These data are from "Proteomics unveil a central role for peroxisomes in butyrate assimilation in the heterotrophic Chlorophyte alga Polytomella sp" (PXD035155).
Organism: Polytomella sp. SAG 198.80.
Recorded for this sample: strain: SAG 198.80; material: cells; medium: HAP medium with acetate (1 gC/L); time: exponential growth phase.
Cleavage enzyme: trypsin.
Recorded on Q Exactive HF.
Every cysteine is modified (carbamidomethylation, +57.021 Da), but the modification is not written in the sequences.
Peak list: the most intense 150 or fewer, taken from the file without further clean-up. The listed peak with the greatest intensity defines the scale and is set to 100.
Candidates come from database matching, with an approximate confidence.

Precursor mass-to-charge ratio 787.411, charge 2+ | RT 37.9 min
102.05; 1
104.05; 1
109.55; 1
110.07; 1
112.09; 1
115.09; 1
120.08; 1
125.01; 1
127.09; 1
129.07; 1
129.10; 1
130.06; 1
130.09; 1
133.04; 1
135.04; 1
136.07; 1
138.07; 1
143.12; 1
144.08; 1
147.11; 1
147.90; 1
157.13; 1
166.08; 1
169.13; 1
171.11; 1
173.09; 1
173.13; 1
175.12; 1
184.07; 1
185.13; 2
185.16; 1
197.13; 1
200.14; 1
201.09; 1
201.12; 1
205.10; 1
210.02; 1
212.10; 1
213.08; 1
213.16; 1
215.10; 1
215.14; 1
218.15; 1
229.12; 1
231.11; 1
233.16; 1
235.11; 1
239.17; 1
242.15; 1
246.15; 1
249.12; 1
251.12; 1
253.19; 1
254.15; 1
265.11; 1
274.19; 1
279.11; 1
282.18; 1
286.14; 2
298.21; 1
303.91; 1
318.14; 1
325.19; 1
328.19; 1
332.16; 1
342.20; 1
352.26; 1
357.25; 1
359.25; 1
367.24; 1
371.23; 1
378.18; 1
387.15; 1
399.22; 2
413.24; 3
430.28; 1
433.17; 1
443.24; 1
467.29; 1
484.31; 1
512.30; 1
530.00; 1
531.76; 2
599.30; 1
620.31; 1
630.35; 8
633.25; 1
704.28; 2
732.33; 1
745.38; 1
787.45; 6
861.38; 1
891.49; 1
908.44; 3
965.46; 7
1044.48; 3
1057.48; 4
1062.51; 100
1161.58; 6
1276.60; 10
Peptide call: ALIDVPGYDAEAIAR (confidence 0.99)
Modifications: none
Formula: C70H112N18O23
Calculated monoisotopic mass: 1572.8148 Da
Explained intensity: 82%
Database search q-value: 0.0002
Source protein: Uncharacterized protein (PPAR00522_LOCUS14035, A0A7S0V3D0)
Location: 178-192
Neutral mass: 1572.807 Da
Residues the ladder does not order: A1-L2, A10-E11, A12-I13
Peaks accounted for: 102.05 = imm(E); 112.09 = imm(R-NH3); 136.07 = imm(Y); 157.13 = a2; 169.13 = int(VP-CO); 173.09 = int(AE-CO); 175.12 = y1; 185.13 = b2; 197.13 = int(VP); 201.09 = int(AE); 201.12 = int(ID-CO); 215.10 = int(DV); 229.12 = int(ID); 246.15 = y2; 254.15 = int(VPG); 298.21 = b3; 318.14 = int(PGY); 328.19 = int(IDV); 342.20 = int(LID); 413.24 = b4; 430.28 = y4; 433.17 = int(PGYD); 484.31 = a5; 512.30 = b5; 531.76 = y10^2; 630.35 = y6; 633.25 = int(PGYDAE); 745.38 = y7; 908.44 = y8; 965.46 = y9; 1062.51 = y10; 1161.58 = y11; 1276.60 = y12